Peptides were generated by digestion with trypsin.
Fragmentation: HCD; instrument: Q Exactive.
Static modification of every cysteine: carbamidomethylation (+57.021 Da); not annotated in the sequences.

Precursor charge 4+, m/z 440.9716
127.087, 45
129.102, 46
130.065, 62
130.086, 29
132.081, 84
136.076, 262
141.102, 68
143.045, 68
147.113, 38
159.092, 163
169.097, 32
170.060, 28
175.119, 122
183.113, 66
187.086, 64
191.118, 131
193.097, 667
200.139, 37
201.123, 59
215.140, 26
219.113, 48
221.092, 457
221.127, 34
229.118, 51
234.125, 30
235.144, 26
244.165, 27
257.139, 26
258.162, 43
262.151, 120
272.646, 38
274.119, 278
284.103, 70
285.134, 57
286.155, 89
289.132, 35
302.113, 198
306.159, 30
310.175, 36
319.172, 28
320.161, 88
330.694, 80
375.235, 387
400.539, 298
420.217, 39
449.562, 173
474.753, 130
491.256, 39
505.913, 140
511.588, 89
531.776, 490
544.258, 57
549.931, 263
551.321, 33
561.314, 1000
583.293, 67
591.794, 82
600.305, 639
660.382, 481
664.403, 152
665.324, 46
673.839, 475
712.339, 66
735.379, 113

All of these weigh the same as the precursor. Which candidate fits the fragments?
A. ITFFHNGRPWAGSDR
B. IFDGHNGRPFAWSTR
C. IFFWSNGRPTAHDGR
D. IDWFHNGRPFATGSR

Choose D, IDWFHNGRPFATGSR. Totals of matched b and y ions: 3 for A, 2 for B, 2 for C and 15 for D.

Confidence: secure
Marked peaks: y1 +R = 175.119 | y2 +S = 262.151 | y3 +G = 319.172 | y4 +T = 420.217 | y5 +A = 491.256 | y7 +PF = 735.379 | y9++ +GR = 474.753 | y10++ +N = 531.776 | y11++ +H = 600.305 | y11+++ = 400.539 | y12++ +F = 673.839 | y12+++ = 449.562 | y13+++ +W = 511.588 | y14+++ +D = 549.931 | b2 +ID = 229.118 | y11-NH3++ = 591.794 | y12-NH3++ = 665.324 | b4-H2O = 544.258 | a2 = 201.123 | immonium W = 159.092
Probable second peptide in the scan: GYVWLSR, 2+, precursor 440.74. Ions: b2 = 221.092 | b3 = 320.161 | y3 = 375.235 | y4 = 561.314 | y5 = 660.382